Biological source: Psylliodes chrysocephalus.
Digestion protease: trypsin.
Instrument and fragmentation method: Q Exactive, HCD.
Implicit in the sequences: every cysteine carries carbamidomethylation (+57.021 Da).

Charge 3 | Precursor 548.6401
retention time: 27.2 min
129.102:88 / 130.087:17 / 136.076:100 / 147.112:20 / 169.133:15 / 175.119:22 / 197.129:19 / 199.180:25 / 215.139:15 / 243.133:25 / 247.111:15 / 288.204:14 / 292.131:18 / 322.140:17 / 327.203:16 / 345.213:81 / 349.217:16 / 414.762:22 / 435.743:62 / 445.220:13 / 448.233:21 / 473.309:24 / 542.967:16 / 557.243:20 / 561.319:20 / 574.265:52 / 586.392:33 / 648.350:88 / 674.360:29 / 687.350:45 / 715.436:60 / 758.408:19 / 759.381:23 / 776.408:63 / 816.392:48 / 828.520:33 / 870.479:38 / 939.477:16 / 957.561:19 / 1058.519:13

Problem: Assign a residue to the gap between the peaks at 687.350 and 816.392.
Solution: The gap comes to 129.042. The residue that fits is glutamate (E), residue mass 129.043.

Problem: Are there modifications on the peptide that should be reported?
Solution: None.

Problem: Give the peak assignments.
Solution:
| m/z | ion |
|---|---|
| 129.102 | y1-H2O |
| 130.087 | y1-NH3 |
| 147.112 | y1 |
| 215.139 | int(EI-CO) |
| 243.133 | int(EI) |
| 327.203 | y3-H2O |
| 345.213 | y3 |
| 349.217 | y6-H2O^2 |
| 414.762 | y7^2 |
| 445.220 | b4 |
| 473.309 | y4 |
| 542.967 | precursor-NH3^3 |
| 557.243 | b5-NH3 |
| 574.265 | b5 |
| 586.392 | y5 |
| 687.350 | b6 |
| 715.436 | y6 |
| 758.408 | y13^2 |
| 816.392 | b7 |
| 828.520 | y7 |
| 957.561 | y8 |
| 1058.519 | b9 |

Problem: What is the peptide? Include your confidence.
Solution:
#1 KMNAEIEIELKPTK, very strong, 99%
Likely interfering peptide: TGYQSLCIR [z=2] - y1 175.119, y2 288.204, b3 322.140, y3 448.233, y4 561.319, y5 648.350, y6 776.408, y7 939.477